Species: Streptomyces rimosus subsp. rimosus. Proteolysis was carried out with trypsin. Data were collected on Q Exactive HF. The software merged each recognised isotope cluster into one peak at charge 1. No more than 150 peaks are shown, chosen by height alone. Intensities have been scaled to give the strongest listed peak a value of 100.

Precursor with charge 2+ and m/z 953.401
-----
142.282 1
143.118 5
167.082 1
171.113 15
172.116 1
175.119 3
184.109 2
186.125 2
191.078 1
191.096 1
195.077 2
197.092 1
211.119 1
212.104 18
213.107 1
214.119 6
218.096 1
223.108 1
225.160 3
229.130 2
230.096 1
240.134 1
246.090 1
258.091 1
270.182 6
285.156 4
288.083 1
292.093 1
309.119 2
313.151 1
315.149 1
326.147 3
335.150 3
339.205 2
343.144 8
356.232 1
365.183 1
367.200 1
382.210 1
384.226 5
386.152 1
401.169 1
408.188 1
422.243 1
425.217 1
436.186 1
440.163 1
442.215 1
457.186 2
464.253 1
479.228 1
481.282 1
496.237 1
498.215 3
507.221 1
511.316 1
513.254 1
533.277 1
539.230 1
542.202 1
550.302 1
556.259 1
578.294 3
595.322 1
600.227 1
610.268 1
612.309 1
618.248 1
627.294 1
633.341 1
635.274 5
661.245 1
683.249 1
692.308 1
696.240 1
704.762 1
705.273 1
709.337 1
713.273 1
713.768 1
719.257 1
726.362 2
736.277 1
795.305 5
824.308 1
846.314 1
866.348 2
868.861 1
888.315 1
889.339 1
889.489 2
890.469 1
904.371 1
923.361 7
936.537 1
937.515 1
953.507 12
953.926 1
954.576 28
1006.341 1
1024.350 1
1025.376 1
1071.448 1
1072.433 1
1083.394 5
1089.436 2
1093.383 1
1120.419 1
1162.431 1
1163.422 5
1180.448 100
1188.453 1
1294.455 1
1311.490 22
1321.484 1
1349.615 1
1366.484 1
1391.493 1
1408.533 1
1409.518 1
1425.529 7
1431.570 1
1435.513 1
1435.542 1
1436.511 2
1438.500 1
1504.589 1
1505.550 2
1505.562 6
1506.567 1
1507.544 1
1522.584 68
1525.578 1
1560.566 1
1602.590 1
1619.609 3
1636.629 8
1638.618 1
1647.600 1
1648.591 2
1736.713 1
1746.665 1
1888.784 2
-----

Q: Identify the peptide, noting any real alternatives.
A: VAVNPNMPC[Carbamidomethyl]GAC[Carbamidomethyl]HYC[Carbamidomethyl]R (very strong, 99%)

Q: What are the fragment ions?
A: y1 +R at 175.119 | y2 +C[Carbamidomethyl] at 335.150 | y3 +Y at 498.215 | y4 +H at 635.274 | y5 +C[Carbamidomethyl] at 795.305 | y6 +A at 866.348 | y7 +G at 923.361 | y8 +C[Carbamidomethyl] at 1083.394 | y8++ at 542.202 | y9 +P at 1180.448 | y10 +M at 1311.490 | y11 +N at 1425.529 | y11++ at 713.273 | y12 +P at 1522.584 | y13 +N at 1636.629 | b2 +VA at 171.113 | b3 +V at 270.182 | b4 +N at 384.226 | b5 +P at 481.282 | b6 +N at 595.322 | b7 +M at 726.362 | y4-NH3 at 618.248 | y9-NH3 at 1163.422 | y10-NH3 at 1294.455 | y11-NH3++ at 704.762 | y12-NH3 at 1505.550 | y13-NH3 at 1619.609 | b4-NH3 at 367.200 | b5-NH3 at 464.253 | b6-NH3 at 578.294 | b7-NH3 at 709.337 | a2 at 143.118 | a4 at 356.232 | internal NP-CO at 184.109 | internal VN-CO at 186.125 | internal NP at 212.104 | internal VN at 214.119 | internal NM-CO at 218.096 | internal PC[Carbamidomethyl]-CO at 230.096 | internal NM at 246.090 | internal PC[Carbamidomethyl] at 258.091 | internal AVN at 285.156 | internal NPN at 326.147 | internal PNM at 343.144 | internal AVNP at 382.210 | internal PC[Carbamidomethyl]GA at 386.152 | internal VNPN at 425.217 | internal NPNM at 457.186 | internal PNMPC[Carbamidomethyl] at 600.227 | b2 M+1 at 172.116 | internal NP M+1 at 213.107 | y11++ M+1 at 713.768

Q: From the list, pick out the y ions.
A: y1, y2, y3, y4, y5, y6, y7, y8, y9, y10, y11, y12 and y13.

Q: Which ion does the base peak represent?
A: The identity of the m/z 1180.448 peak is y9: the last 9 residues (PCGACHYCR), charge 1+.

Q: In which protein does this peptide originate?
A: 2-deoxy-scyllo-inosamine dehydrogenase (tdh, A0ABY3Z938), residues 81 to 96.

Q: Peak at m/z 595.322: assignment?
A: That peak, m/z 595.322, is b6: the first 6 residues (VAVNPN), charge 1+.